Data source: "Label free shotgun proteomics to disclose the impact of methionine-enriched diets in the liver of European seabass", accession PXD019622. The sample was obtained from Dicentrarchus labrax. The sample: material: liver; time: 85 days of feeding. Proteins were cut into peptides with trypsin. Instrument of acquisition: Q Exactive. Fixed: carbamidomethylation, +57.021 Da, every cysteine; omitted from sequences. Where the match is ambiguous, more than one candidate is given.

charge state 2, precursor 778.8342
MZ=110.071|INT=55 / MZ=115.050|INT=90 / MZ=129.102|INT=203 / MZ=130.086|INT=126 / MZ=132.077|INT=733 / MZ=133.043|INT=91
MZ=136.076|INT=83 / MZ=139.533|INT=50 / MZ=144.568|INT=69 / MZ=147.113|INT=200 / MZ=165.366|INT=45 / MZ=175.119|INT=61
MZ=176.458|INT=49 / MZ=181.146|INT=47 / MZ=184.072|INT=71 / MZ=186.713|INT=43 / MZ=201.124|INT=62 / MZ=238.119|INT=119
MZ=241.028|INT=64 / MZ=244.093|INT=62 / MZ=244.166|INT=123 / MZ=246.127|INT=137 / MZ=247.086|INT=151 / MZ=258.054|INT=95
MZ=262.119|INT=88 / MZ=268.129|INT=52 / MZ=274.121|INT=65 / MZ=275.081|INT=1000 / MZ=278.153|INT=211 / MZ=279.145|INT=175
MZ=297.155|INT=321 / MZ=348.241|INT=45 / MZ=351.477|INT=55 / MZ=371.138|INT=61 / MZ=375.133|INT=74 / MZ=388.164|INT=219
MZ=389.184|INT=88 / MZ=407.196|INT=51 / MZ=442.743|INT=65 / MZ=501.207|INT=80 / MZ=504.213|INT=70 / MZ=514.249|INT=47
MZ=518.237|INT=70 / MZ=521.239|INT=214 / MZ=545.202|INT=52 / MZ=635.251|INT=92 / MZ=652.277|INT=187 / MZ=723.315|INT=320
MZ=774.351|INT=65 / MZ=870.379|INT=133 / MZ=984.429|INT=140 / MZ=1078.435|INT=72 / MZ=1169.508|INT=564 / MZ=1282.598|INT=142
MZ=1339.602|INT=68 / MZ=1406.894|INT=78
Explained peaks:
m/z 275.081: b2+
m/z 1169.508: y10+
m/z 723.315: y6+
m/z 388.164: b3+
m/z 521.239: y4+
m/z 278.153: y2+
m/z 129.102: y1-H2O+
m/z 147.113: y1+
m/z 652.277: y5+
m/z 247.086: a2+
m/z 1282.598: y11+
m/z 984.429: y8+
m/z 246.127: internal-CI-CO
m/z 870.379: y7+
m/z 130.086: y1-NH3+
m/z 258.054: b2-NH3+
m/z 635.251: y5-NH3+
m/z 133.043: C(cam) immonium
m/z 389.184: y3-H2O+
m/z 262.119: internal-NF
m/z 375.133: internal-MNE
m/z 504.213: y4-NH3+
m/z 274.121: internal-CI
m/z 244.093: internal-NE
m/z 371.138: b3-NH3+
m/z 407.196: y3+
Likeliest peptide: NCIGQNFAMNEMK (prob. 99%)
Molecular formula: C63H101N19O21S3; Calculated monoisotopic mass: 1555.6582 Da; Matched intensity: 61%; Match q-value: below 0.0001; Observed mass: 1555.654 Da; Residues whose order the peaks leave open: N1-C2, G4-Q5